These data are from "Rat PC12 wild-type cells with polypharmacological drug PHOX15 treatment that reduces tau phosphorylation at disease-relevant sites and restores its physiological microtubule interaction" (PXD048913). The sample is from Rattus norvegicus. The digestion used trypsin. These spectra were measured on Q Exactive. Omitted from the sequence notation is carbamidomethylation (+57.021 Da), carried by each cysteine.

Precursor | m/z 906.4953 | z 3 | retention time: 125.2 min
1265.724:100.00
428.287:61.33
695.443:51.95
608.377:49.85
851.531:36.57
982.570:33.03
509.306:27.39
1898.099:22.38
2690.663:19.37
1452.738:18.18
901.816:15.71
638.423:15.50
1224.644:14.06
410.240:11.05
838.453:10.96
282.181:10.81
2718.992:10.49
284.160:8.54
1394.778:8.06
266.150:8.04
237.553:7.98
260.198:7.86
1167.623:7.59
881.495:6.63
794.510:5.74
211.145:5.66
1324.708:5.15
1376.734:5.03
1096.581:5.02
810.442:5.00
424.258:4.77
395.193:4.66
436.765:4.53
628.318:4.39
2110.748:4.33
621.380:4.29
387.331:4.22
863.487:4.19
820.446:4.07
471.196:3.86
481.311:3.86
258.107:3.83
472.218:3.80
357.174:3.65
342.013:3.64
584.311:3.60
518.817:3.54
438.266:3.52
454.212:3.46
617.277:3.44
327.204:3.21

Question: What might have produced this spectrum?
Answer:
1) PLAQVVSWSQAGVEPSVMGVGPIPAIK (confidence 0.99)

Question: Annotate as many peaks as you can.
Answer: 260.198 -> y2, 428.287 -> y4, 638.423 -> y6, 695.443 -> y7, 794.510 -> y8, 851.531 -> y9, 982.570 -> y10, 1265.724 -> y13, 1394.778 -> y14, 211.145 -> b2, 282.181 -> b3, 410.240 -> b4, 509.306 -> b5, 608.377 -> b6, 881.495 -> b8, 1096.581 -> b10, 1167.623 -> b11, 1224.644 -> b12, 1452.738 -> b14, 1376.734 -> y14-H2O, 863.487 -> b8-H2O, 481.311 -> a5, 266.150 -> internal PSV-H2O, 284.160 -> internal PSV, 327.204 -> internal QVV, 357.174 -> internal AGVE

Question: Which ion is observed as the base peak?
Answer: The peak at m/z 1265.724 is y13: the last 13 residues (PSVMGVGPIPAIK), charge 1+.

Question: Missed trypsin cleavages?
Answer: The peptide contains none.